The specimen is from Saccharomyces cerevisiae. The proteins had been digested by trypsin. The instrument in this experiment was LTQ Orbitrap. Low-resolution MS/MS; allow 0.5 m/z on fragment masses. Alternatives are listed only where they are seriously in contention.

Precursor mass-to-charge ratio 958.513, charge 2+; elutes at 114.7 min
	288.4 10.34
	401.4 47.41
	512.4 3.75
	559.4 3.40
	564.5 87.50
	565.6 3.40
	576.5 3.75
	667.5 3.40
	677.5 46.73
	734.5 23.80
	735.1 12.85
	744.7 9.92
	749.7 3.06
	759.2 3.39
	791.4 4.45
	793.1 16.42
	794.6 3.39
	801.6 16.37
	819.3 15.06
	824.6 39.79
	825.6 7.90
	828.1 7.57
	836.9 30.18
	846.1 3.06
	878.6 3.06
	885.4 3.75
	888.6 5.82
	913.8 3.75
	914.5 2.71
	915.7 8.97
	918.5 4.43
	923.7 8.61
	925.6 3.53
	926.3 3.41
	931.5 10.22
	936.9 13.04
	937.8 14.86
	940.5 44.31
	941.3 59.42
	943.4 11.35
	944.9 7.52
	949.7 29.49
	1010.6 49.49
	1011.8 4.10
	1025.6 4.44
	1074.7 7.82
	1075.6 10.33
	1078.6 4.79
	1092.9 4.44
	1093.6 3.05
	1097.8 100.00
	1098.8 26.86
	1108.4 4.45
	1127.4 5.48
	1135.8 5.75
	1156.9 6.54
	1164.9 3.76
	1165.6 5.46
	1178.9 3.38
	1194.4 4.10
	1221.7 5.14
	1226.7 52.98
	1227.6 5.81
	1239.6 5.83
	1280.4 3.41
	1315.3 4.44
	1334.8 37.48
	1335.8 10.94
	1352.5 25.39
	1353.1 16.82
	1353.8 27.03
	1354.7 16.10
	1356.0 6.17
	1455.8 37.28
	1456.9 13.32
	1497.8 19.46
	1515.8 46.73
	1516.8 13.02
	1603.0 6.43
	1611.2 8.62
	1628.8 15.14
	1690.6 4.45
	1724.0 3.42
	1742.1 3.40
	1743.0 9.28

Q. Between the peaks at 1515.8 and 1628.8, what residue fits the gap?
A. Here the gap is 113.0, a match for leucine or isoleucine (L/I) with its residue mass of 113.1.

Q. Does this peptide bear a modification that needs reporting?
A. No modifications to list.

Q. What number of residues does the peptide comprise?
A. Length: 16 residues.

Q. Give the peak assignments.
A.
* 288.4 = y2
* 401.4 = y3
* 564.5 = y4
* 565.6 = y4 iso1
* 677.5 = y5
* 791.4 = a7
* 793.1 = y13-18^2
* 819.3 = b7
* 824.6 = y6
* 825.6 = y6 iso1
* 878.6 = a8
* 888.6 = b8-18
* 949.7 = parent-18^2
* 1010.6 = y8
* 1075.6 = b10-17
* 1097.8 = y9
* 1098.8 = y9 iso1
* 1221.7 = b11-18
* 1226.7 = y10
* 1227.6 = y10 iso1
* 1239.6 = b11
* 1354.7 = y11
* 1455.8 = y12
* 1456.9 = y12 iso1
* 1497.8 = b13-18
* 1515.8 = b13
* 1516.8 = b13 iso1
* 1603.0 = y13
* 1628.8 = b14
* 1724.0 = b15-18

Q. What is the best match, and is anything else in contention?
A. ILSFTQESGEFLYILR [99%]

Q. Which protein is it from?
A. Outer spore wall assembly protein SHE10 (SHE10, P53075), residues 500 to 515.